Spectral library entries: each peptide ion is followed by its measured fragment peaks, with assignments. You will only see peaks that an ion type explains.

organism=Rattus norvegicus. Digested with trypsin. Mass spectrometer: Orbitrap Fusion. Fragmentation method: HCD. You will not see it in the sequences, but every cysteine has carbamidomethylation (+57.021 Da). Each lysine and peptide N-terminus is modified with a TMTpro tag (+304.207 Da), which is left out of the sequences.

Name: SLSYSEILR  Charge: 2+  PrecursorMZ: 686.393
136.076: I = 38 = imm(Y)
158.092: I = 17 = y1-17
175.119: I = 100 = y1
271.176: I = 24 = y2-17
305.214: I = 34 = tag ion
392.246: I = 22 = b1
401.287: I = 57 = y3
505.330: I = 15 = b2
592.362: I = 28 = b3
677.386: I = 15 = precursor-18^2+
755.425: I = 20 = b4
780.424: I = 11 = y6
842.456: I = 15 = b5
867.455: I = 15 = y7
971.498: I = 65 = b6
980.538: I = 12 = y8
1084.584: I = 13 = b7
Posterior probability: 99%

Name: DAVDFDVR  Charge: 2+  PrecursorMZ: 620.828
120.081: I = 4 = imm(F)
158.092: I = 5 = y1-17
175.119: I = 24 = y1
257.161: I = 7 = y2-17
263.103: I = 2 = int(DF)
274.187: I = 100 = y2
305.214: I = 5 = tag ion
372.188: I = 2 = y3-17
378.130: I = 2 = int(DFD)
420.241: I = 8 = b1
491.278: I = 6 = b2
536.282: I = 14 = y4
562.351: I = 3 = a3
590.347: I = 5 = b3
705.373: I = 10 = b4
821.414: I = 12 = y7
967.468: I = 12 = b6
Posterior probability: 99%

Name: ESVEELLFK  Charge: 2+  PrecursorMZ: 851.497
120.081: I = 37 = imm(F)
305.214: I = 51 = tag ion
406.262: I = 12 = a1
434.257: I = 51 = b1
451.320: I = 100 = y1
521.289: I = 22 = b2
592.363: I = 13 = a3
598.388: I = 58 = y2
620.358: I = 26 = b3
711.473: I = 39 = y3
749.399: I = 41 = b4
824.555: I = 19 = y4
878.443: I = 66 = b5
953.599: I = 11 = y5
963.534: I = 10 = a6
991.526: I = 64 = b6
1104.610: I = 37 = b7
1268.740: I = 10 = y8
Posterior probability: 99%